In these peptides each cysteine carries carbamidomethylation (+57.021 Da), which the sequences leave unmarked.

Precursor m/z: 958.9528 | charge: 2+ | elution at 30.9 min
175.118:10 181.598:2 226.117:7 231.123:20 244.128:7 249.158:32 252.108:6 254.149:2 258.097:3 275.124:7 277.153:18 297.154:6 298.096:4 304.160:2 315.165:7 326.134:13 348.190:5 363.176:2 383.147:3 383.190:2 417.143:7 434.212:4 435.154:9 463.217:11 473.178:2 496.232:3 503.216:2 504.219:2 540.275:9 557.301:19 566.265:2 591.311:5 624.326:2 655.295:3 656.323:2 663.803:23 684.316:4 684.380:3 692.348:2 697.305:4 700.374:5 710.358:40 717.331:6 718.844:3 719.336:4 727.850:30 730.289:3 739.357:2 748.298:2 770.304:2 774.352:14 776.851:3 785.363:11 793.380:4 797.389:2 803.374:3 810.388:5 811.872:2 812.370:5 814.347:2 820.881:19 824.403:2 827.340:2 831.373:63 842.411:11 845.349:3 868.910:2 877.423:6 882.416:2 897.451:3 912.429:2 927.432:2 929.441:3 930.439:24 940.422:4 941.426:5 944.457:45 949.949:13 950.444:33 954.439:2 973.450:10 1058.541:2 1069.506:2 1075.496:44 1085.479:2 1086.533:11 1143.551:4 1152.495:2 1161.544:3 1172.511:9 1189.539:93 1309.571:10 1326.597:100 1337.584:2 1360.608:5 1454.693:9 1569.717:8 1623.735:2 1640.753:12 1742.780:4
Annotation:
y1 +R: 175.118
y2 +E: 304.160
y4 +PK(+27.99): 557.301
y5 +C: 717.331
y6 +G: 774.352
y7 +G: 831.373
y8 +L: 944.457
y9 +M: 1075.496
y10 +N: 1189.539
y11 +H: 1326.597
y11++: 663.803
y12 +K: 1454.693
y12++: 727.850
y13 +D: 1569.717
y13++: 785.363
y14 +A: 1640.753
y14++: 820.881
y15++ +I: 877.423
b2 +YI: 277.153
b3 +A: 348.190
b4 +D: 463.217
b5 +K: 591.311
b7 +HN: 842.411
b8 +M: 973.450
b9 +L: 1086.533
b10 +G: 1143.551
b12 +GC: 1360.608
b15 +PK(+27.99)E: 1742.780
y4-NH3: 540.275
y7-NH3: 814.347
y8-NH3: 927.432
y10-NH3: 1172.511
y11-NH3: 1309.571
y11-NH3++: 655.295
y12-H2O++: 718.844
y12-NH3++: 719.336
y13-NH3++: 776.851
y14-NH3: 1623.735
y14-H2O++: 811.872
y14-NH3++: 812.370
y15-NH3++: 868.910
b6-H2O: 710.358
b7-H2O: 824.403
b9-NH3: 1069.506
a2: 249.158
a9: 1058.541
precursor-H2O++: 949.949
precursor-NH3++: 950.444
internal DK: 244.128
internal HN: 252.108
internal PK(+27.99): 254.149
internal ADK: 315.165
internal HNM: 383.147
internal PK(+27.99)E: 383.190
internal HNML: 496.232
ID: YIADKHNMLGGCPK(+27.99)ER, 90%
Modifications: formylation on K14; Elemental formula: C81H129N25O25S2; Mass error: -6.4 ppm; Cleavages seen: 14 of 15; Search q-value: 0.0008; From protein: Glutathione S-transferase class-mu 26 kDa isozyme (P08515); Protein positions: 74-89; Taxon: Schistosoma japonicum; Neutral mass: 1915.891 Da

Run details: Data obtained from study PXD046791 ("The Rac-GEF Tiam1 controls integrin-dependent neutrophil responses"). The sample originates from Mus musculus. Sample conditions: material: neutrophils; treatment: fMLP; bait GST-Rac1-G15A; extract: GST-Rac1-G15A pull-down, high-pH reversed-phase fractions. The proteins had been digested by trypsin. The instrument was Orbitrap Fusion Lumos, and the fragmentation method was HCD.